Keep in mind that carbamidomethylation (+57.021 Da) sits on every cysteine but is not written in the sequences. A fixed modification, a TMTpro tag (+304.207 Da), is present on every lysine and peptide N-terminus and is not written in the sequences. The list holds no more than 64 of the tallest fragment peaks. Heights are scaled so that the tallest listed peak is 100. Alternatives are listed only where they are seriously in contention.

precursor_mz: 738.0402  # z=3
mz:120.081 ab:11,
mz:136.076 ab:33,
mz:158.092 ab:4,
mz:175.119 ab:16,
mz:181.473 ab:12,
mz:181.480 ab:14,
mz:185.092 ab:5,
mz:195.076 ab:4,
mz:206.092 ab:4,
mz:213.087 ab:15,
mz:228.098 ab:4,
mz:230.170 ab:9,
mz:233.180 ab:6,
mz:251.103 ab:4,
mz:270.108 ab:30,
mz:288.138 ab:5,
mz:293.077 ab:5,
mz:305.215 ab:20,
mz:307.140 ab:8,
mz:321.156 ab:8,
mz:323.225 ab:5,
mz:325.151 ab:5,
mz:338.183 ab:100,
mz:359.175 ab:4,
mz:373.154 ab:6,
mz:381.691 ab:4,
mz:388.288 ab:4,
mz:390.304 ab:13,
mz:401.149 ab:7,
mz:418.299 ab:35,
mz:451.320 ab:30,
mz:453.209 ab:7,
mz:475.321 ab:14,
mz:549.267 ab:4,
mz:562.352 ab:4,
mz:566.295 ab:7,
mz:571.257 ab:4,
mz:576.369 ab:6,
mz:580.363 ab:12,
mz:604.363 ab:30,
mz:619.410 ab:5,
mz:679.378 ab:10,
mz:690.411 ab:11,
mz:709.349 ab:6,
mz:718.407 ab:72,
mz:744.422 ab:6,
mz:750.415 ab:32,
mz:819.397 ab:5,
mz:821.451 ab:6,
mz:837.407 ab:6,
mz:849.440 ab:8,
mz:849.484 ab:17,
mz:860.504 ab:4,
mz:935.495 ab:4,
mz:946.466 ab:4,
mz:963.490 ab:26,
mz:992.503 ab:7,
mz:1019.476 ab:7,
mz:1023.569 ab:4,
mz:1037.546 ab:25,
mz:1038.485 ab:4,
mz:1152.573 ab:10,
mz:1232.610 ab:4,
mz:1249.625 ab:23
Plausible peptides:
- IGENMNPDGMVALLDYR	0.99
Modifications: only the fixed ones; Formula: C89[13C]7H155N23[15N]2O30S2; Error: -0.0 ppm; Intensity explained: 75%; Cleavages seen: 15 of 16; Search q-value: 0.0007; Observed mass: 2211.099 Da; Stretches of unproven order: G9-M10
What each peak is:
mz:120.081 ab:11 (n/a),
mz:136.076 ab:33 (imm(Y)),
mz:158.092 ab:4 (y1-NH3+),
mz:175.119 ab:16 (y1+),
mz:181.473 ab:12 (n/a),
mz:181.480 ab:14 (n/a),
mz:185.092 ab:5 (internal-PD-CO),
mz:195.076 ab:4 (n/a),
mz:206.092 ab:4 (n/a),
mz:213.087 ab:15 (internal-PD),
mz:228.098 ab:4 (n/a),
mz:230.170 ab:9 (n/a),
mz:233.180 ab:6 (n/a),
mz:251.103 ab:4 (n/a),
mz:270.108 ab:30 (internal-PDG),
mz:288.138 ab:5 (internal-GMV),
mz:293.077 ab:5 (n/a),
mz:305.215 ab:20 (cleaved tag),
mz:307.140 ab:8 (n/a),
mz:321.156 ab:8 (y2-NH3+),
mz:323.225 ab:5 (n/a),
mz:325.151 ab:5 (n/a),
mz:338.183 ab:100 (y2+),
mz:359.175 ab:4 (internal-GMVA),
mz:373.154 ab:6 (n/a),
mz:381.691 ab:4 (n/a),
mz:388.288 ab:4 (n/a),
mz:390.304 ab:13 (a1+),
mz:401.149 ab:7 (internal-PDGM),
mz:418.299 ab:35 (b1+),
mz:451.320 ab:30 (n/a),
mz:453.209 ab:7 (y3+),
mz:475.321 ab:14 (b2+),
mz:549.267 ab:4 (y4-NH3+),
mz:562.352 ab:4 (n/a),
mz:566.295 ab:7 (y4+),
mz:571.257 ab:4 (internal-PDGMVA),
mz:576.369 ab:6 (a3+),
mz:580.363 ab:12 (n/a),
mz:604.363 ab:30 (b3+),
mz:619.410 ab:5 (n/a),
mz:679.378 ab:10 (y5+),
mz:690.411 ab:11 (a4+),
mz:709.349 ab:6 (n/a),
mz:718.407 ab:72 (b4+),
mz:744.422 ab:6 (n/a),
mz:750.415 ab:32 (y6+),
mz:819.397 ab:5 (n/a),
mz:821.451 ab:6 (a5+),
mz:837.407 ab:6 (n/a),
mz:849.440 ab:8 (b5+),
mz:849.484 ab:17 (y7+),
mz:860.504 ab:4 (n/a),
mz:935.495 ab:4 (a6+),
mz:946.466 ab:4 (b6-NH3+),
mz:963.490 ab:26 (b6+),
mz:992.503 ab:7 (n/a),
mz:1019.476 ab:7 (n/a),
mz:1023.569 ab:4 (n/a),
mz:1037.546 ab:25 (y9+),
mz:1038.485 ab:4 (n/a),
mz:1152.573 ab:10 (y10+),
mz:1232.610 ab:4 (n/a),
mz:1249.625 ab:23 (y11+)

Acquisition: The study's record names Homo sapiens and Mus musculus. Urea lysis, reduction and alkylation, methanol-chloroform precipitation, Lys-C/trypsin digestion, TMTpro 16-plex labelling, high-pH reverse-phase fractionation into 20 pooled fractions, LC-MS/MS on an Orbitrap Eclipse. Conditions of this sample: run type: fraction series; material: hippocampus; tmt channels: wild type and Crbn knockout mice (4 each); fraction: 10. Proteins were cut into peptides with trypsin. These are HCD spectra acquired on Orbitrap Eclipse.